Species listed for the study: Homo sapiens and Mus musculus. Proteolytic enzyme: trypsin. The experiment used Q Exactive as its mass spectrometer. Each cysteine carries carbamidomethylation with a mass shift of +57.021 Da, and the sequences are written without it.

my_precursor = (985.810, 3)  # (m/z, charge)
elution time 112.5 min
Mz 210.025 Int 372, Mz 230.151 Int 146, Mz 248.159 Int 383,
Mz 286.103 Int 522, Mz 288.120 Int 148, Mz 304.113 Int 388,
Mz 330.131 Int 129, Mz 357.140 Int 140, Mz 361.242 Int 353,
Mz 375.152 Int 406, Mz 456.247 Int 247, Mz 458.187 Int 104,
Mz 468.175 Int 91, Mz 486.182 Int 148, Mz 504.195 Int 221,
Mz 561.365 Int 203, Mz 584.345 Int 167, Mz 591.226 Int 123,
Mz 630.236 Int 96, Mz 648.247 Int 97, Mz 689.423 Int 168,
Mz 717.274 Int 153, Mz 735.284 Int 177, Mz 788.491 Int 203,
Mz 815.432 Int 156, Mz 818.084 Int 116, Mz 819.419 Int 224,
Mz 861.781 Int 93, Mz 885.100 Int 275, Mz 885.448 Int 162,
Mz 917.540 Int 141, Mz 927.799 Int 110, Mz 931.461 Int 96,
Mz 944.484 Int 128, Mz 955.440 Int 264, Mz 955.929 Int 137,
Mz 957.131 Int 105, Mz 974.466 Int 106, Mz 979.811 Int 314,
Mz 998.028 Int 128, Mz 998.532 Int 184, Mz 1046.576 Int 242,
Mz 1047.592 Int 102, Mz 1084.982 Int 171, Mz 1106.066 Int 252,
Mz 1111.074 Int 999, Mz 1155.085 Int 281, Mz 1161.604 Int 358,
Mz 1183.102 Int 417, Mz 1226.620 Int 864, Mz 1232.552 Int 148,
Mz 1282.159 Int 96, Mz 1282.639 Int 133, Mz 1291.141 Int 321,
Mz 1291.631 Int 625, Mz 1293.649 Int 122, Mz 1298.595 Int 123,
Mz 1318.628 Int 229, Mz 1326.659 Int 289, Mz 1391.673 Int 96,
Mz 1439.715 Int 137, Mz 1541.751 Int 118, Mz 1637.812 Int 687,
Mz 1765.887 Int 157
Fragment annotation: 248.16 y2 | 361.24 y3 | 561.37 y5 | 689.42 y6 | 788.49 y7 | 917.54 y8 | 1046.58 y9 | 1161.60 y10 | 1439.72 y12 | 1637.81 y14 | 819.42 y14^2 | 1765.89 y15 | 998.03 y17^2 | 288.12 b3 | 1318.63 b13 | 955.44 b18^2 | 230.15 y2-H2O | 1232.55 b23-H2O^2 | 979.81 parent-H2O^3 | 330.13 internal SP[Oxidation]E | 998.53 y17^2 iso1
Best match: SEAAESGSP[Oxidation]ETKKPTFMDEEVQSILTK (0.99)
Modifications: oxidation on P9 | Calculated monoisotopic mass: 2954.4067 Da | Share of listed intensity explained: 33% | Backbone bonds with an ion: 13 of 26 | Organism: Homo sapiens | Termini: one end was not made by the enzyme | Stretches of unproven order: S1-A3, A4-E10, T11-K12, P14-T15, F16-M17, S23-I24, T26-K27